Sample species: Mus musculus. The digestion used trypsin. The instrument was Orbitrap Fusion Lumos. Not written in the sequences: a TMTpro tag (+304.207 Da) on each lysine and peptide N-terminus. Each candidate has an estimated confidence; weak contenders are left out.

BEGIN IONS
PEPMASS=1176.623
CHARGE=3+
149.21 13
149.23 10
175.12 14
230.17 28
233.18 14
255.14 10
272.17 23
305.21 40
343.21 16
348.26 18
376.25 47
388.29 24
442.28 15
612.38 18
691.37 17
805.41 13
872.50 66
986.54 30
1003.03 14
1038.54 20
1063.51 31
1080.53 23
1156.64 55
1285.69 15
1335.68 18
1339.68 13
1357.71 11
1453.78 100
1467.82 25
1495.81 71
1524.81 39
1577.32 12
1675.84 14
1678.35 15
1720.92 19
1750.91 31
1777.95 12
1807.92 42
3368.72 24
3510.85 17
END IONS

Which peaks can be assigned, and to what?
y(1) +R = 175.12, y(2) +P = 272.17, y(3) +A = 343.21, y(4) +V = 442.28, y(6) +GL = 612.38, y(8) +PY = 872.50, y(9) +N = 986.54, y(11) +GL = 1156.64, y(12) +E = 1285.69, y(14) +PA = 1453.78, y(15) +A = 1524.81, y(17) +PE = 1750.91, y(18) +G = 1807.92, b(1) +A = 376.25, b(5) = 691.37, b(7) +GG = 805.41, b(10) +SGN = 1063.51, b(11) +K = 1495.81, b(13) +PQ = 1720.92, b(14) +G = 1777.95, y(2)-NH3 = 255.14, a(1) = 348.26, a(11) = 1467.82, whole tag = 305.21

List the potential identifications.
AGGSNGGSGNKPQGPEAPAEGLNPYGLVAPR
How sure: almost certain

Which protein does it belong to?
Fermitin family homolog 3 (Fermt3, Q8K1B8), residues 478 to 508.

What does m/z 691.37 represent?
Ion b(5) is the peak at m/z 691.37: the first 5 residues (AGGSN), charge 1+.

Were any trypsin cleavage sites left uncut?
The peptide contains none.

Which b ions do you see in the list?
b1, b5, b7, b10, b11, b13 and b14.